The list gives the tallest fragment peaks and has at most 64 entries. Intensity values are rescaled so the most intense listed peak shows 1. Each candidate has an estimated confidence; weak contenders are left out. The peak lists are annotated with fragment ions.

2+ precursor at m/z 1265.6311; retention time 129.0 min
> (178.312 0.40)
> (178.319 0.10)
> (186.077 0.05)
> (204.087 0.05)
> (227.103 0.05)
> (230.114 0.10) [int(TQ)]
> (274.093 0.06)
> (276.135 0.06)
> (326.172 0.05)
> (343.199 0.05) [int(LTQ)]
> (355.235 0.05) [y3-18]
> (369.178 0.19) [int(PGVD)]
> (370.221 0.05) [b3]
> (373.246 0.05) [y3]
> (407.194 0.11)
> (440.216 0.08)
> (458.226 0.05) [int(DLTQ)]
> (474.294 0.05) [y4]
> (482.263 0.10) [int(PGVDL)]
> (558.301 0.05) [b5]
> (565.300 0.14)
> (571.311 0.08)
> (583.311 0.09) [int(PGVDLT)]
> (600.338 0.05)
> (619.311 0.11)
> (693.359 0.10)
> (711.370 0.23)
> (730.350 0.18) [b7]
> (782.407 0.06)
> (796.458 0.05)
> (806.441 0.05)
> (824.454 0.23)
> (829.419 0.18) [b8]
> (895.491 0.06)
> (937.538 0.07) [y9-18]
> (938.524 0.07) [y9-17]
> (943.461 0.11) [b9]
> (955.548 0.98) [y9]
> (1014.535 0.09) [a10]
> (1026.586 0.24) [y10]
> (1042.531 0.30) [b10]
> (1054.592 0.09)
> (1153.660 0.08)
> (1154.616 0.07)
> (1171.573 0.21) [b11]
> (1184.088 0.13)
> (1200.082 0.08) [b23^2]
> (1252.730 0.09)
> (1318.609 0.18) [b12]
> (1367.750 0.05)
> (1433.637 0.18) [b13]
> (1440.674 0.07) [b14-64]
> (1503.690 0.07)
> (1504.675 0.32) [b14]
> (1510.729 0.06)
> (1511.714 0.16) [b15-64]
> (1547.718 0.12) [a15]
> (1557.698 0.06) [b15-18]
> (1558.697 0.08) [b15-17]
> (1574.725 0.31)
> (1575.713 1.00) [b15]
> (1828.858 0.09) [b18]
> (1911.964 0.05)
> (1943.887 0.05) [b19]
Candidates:
1) RNVSTGDVNVEM(+15.99)N(+0.98)AAPGVDLTQLL: confident
Chemical formula: C105H176N30O40S | Calculated mass: 2529.2381 Da | Precursor error: +3.8 ppm | Share of listed intensity explained: 64% | Backbone bonds with an ion: 16 of 23 | From protein: Keratin, type I cytoskeletal 10 (KRT10, P13645) | Protein positions: 295-318 | Species: Homo sapiens | Observed mass: 2529.248 Da

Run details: The sample is from Homo sapiens. Sample details: method: Orbitrap Fusion Lumos, chymotrypsin digest, EThcD. The proteins were cleaved with chymotrypsin. Ions fragmented via HCD.